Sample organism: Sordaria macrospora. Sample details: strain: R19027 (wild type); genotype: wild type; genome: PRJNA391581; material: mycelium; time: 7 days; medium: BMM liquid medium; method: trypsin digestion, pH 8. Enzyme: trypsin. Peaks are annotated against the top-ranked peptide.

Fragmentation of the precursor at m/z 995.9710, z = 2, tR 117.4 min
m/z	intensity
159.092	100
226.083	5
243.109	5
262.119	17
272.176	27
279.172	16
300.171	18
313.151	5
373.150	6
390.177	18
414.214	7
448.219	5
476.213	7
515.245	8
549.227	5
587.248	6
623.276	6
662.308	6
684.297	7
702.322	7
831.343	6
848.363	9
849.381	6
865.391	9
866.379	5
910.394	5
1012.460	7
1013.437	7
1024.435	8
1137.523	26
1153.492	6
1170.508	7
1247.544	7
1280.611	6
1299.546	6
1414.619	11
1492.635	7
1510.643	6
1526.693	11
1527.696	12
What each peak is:
- 159.09: imm W
- 243.11: int(NQ)
- 262.12: b2
- 272.18: int(LW-CO)
- 279.17: y2
- 300.17: int(LW)
- 313.15: int(PTN)
- 373.15: b3-NH3
- 390.18: b3
- 414.21: int(NLW)
- 476.21: int(PTNY)
- 684.30: b6-H2O
- 702.32: b6
- 848.36: b7-NH3
- 865.39: b7
- 1012.46: b8
- 1153.49: b10-NH3
- 1170.51: b10
- 1299.55: b11
- 1526.69: b13
- 1527.70: b13 iso1
Candidate: FNQPTNYFSAENLWIF
Certainty: confident
Elemental formula: C96H127N21O26
Precursor error: +0.7 ppm
Bonds covered: 9 of 15
Protein match: NADP-dependent oxidoreductase domain-containing protein (SMACR_04649, A0A8S8ZGR5)
Species: Sordaria macrospora
Peptide ends: one end was not made by the enzyme